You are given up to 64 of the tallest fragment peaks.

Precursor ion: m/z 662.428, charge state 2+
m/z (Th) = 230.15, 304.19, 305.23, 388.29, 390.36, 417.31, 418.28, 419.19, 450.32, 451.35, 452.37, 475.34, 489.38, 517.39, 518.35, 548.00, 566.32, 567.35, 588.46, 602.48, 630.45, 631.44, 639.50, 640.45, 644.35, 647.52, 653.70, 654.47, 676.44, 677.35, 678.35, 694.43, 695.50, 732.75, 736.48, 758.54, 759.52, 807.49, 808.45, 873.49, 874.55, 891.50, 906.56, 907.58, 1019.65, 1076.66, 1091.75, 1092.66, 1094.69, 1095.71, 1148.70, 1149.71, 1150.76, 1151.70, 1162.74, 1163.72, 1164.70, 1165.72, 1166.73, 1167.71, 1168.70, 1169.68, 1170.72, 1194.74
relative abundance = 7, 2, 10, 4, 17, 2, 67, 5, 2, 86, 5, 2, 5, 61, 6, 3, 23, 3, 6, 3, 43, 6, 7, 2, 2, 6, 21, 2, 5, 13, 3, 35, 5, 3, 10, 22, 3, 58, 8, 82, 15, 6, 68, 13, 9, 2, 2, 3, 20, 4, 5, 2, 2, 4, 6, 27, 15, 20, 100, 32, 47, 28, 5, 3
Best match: (tmtpro)-LVALGDK(tmtpro)
Chance of being right: 0.80
Other possibilities: (tmtpro)-LVLAGDK(tmtpro) (0.05)
These differ by one swap of neighbours.
Observed mass: 1322.841 Da
Matched peaks under the best match: 451.35 is y1 | 566.32 is y2 | 736.48 is y4 | 807.49 is y5 | 906.56 is y6 | 418.28 is b1 | 517.39 is b2 | 588.46 is b3 | 758.54 is b5 | 873.49 is b6 | 390.36 is a1 | 489.38 is a2 | 653.70 is p-H2O 2+ | 419.19 is b1 isotope | 452.37 is y1 isotope | 518.35 is b2 isotope | 567.35 is y2 isotope | 759.52 is b5 isotope | 808.45 is y5 isotope | 874.55 is b6 isotope | 907.58 is y6 isotope

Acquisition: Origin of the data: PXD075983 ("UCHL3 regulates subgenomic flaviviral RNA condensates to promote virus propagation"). organism=Homo sapiens. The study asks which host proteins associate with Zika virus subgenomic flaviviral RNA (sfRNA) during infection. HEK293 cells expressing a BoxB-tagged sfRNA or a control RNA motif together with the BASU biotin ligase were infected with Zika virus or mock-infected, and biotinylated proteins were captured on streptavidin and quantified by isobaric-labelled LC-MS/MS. The sample: strain: HEK293; material: streptavidin pulldown of cell lysate; extract: biotinylated proteins (BASU proximity labelling, streptavidin enrichment); mixed conditions: ZIKV sfRNA-BoxB or control RNA motif, Zika virus or mock infection. The peptides result from digestion with trypsin. Which instrument and fragmentation? Q Exactive HF and CID. Fragments were measured at unit resolution, so match them within 0.5 m/z.